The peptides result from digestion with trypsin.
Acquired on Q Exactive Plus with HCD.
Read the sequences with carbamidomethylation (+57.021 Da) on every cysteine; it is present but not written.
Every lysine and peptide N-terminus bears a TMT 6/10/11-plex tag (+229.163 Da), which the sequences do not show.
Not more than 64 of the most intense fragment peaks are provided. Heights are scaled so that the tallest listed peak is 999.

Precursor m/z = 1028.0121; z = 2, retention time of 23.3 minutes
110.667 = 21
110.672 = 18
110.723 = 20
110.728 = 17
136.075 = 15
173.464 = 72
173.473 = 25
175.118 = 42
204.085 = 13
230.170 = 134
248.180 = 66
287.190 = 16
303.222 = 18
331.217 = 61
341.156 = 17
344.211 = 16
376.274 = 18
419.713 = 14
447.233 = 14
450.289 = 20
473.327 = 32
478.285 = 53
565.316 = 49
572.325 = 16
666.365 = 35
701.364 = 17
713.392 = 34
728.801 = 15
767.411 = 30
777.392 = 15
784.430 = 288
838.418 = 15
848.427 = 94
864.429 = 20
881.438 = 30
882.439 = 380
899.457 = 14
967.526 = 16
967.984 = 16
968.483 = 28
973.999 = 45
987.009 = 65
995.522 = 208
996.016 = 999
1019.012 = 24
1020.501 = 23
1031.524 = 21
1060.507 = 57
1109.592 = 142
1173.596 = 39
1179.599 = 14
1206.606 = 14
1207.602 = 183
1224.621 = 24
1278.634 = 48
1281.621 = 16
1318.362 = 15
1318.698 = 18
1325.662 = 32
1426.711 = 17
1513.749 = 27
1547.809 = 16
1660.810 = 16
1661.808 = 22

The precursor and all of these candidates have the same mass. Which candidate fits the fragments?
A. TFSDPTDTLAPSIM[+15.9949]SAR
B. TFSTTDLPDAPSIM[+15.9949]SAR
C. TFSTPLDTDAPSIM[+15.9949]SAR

Answer B: TFSTTDLPDAPSIM[+15.9949]SAR. Matches among the b and y ions: 8 for A, 14 for B and 9 for C.

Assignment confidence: secure, 99%
Ion assignments: 175.118 y1, 230.170 tag ion, 303.222 a1, 331.217 b1, 450.289 a2, 478.285 b2, 565.316 b3, 666.365 b4, 713.392 y7-64, 767.411 b5, 777.392 y7, 784.430 y8-64, 848.427 y8, 864.429 b6-18, 882.439 b6, 899.457 y9-64, 967.526 a7, 995.522 b7, 996.016 precursor-64^2, 1019.012 precursor-18^2, 1060.507 y10, 1109.592 y11-64, 1173.596 y11, 1179.599 a9, 1207.602 b9, 1224.621 y12-64, 1278.634 b10, 1325.662 y13-64, 1426.711 y14-64, 1513.749 y15-64, 1660.810 y16-64, 1661.808 y16-64 13C